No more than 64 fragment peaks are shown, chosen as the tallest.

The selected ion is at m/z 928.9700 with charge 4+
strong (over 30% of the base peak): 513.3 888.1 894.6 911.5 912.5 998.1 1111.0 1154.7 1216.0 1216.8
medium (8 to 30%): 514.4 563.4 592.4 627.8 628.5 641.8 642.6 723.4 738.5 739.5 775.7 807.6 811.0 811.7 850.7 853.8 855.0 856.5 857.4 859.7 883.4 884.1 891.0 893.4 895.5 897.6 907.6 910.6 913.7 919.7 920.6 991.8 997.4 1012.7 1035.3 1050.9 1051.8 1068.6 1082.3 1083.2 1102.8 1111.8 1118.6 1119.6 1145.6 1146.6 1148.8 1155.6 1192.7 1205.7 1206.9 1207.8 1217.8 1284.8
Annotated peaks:
563.4,y4
807.6,y6 +ED
1205.7,y10
1216.0,y21^2
1154.7,y30^3
723.4,b6
1145.6,b10
641.8,b11^2 +H
1082.3,b19^2
592.4,b5-H2O
811.0,b14^2 or y21^3
1111.0,y19^2 or y29^3
1146.6,b10 13C
Peptide matches:
1. HNMKVLPGMHHPIQMKPADSEKNNAVEDRKLF selected as M+1 - very likely, 85%
2. none of these - long shot, 15%
Monoisotopic mass: 3710.8596 Da
Explained intensity: 23%
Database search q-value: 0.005
From protein: CUGBP Elav-like family member 1 (CELF1, Q92879)
Protein positions: 80-111
Taxon: Homo sapiens
Neutral mass: 3711.851 Da (M+1 peak)

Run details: This sample is of Homo sapiens origin. Experimental condition: strain: MCF-10A; material: cells, GFP-CELF1 immunoprecipitate gel band; genotype: overexpression of GFP-tagged wild-type CELF1; extract: chymotrypsin digest. Cleavage enzyme: chymotrypsin. How were the spectra acquired? On Orbitrap Fusion Lumos, using CID. Fragments were measured at unit resolution, so match them within 0.5 m/z.